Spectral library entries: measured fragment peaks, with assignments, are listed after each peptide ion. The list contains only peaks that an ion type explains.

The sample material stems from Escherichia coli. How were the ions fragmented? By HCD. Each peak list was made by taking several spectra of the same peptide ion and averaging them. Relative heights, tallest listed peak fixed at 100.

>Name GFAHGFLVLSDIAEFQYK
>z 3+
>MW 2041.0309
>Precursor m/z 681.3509
147.113:29 (y1)
157.134:15 (int. IA-CO)
173.092:17 (int. AE-CO)
173.129:10 (int. LS-CO)
183.113:11 (int. LS-H2O)
185.129:15 (int. IA)
201.087:25 (int. AE)
201.123:40 (int. LS)
203.066:11 (int. SD)
205.097:16 (b2)
229.118:23 (int. DI)
276.134:27 (b3)
310.176:34 (y2)
420.224:12 (y3-H2O)
421.209:16 (y3-NH3)
438.235:15 (y3)
585.303:43 (y4)
589.288:11 (a6)
617.284:27 (b6)
702.371:14 (a7)
714.346:42 (y5)
730.368:70 (b7)
785.379:99 (y6)
801.436:15 (a8)
829.437:100 (b8)
898.465:25 (y7)
942.518:22 (b9)
1013.492:21 (y8)
1100.526:29 (y9)
1144.580:38 (b11)
$$$$
P(correct): 0.99